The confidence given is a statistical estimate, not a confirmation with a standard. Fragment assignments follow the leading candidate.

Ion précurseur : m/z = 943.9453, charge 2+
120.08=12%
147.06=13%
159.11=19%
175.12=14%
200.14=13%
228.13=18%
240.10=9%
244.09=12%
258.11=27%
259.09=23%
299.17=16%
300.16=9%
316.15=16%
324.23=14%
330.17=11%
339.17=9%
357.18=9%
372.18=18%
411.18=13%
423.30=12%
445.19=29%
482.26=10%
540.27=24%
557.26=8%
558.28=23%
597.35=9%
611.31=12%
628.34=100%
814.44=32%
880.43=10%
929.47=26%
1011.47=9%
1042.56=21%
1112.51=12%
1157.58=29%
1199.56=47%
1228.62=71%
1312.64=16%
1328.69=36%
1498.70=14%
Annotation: 880.43 (y8), 1011.47 (y9), 1112.51 (y10), 1199.56 (y11), 1312.64 (y12), 1498.70 (y14), 258.11 (b3-H2O), 557.26 (b6-H2O)
Ranked matches:
1. SSTIDALSTMVMEGSMVK (0.90)
PTMs: none
Calculated monoisotopic mass: 1885.8835 Da
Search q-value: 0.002
Protein's organism: Bacillus subtilis
Residues the ladder does not order: S1-I4, D5-A6, V11-K18

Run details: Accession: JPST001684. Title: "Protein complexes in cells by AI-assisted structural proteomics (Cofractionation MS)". This sample is of Bacillus subtilis subsp. subtilis str. 168 origin. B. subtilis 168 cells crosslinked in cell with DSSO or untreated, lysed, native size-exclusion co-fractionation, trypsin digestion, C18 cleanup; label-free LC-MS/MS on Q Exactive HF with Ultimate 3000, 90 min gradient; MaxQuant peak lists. Proteolysis was carried out with trypsin.